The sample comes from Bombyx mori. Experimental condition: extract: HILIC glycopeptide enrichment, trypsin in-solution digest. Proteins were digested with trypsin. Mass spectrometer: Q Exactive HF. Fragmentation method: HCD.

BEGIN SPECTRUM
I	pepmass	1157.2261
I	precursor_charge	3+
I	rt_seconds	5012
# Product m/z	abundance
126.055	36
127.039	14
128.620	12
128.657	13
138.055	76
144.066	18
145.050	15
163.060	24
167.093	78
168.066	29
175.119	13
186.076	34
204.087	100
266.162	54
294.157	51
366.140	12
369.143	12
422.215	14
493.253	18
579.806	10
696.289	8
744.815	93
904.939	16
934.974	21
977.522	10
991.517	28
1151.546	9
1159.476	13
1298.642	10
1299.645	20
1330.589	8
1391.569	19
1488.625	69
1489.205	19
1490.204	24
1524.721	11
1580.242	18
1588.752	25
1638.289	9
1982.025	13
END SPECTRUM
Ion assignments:
167.093,a1
175.119,y1
266.162,a2
294.157,b2
422.215,b3
493.253,b4
579.806,b10++
696.289,y11++
744.815,y12++
934.974,b18++
991.517,b19++
1151.546,parent-NH3+++
1391.569,y11
1488.625,y12
1489.205,y27++
1524.721,y28++
1580.242,y29-NH3++
1588.752,y29++
1638.289,y30++
1982.025,b19
Match: (cam)-HVQAPVTRPDAPVNNTGGLPPGQNIC(cam)EEC(cam)ER
Certainty: 30%
Other possibilities: H(cam)VQAPVTRPDAPVNNTGGLPPGQNIC(cam)EEC(cam)ER (confidence 10%)
The site of the modification is ambiguous.
Precursor neutral mass: 3468.656 Da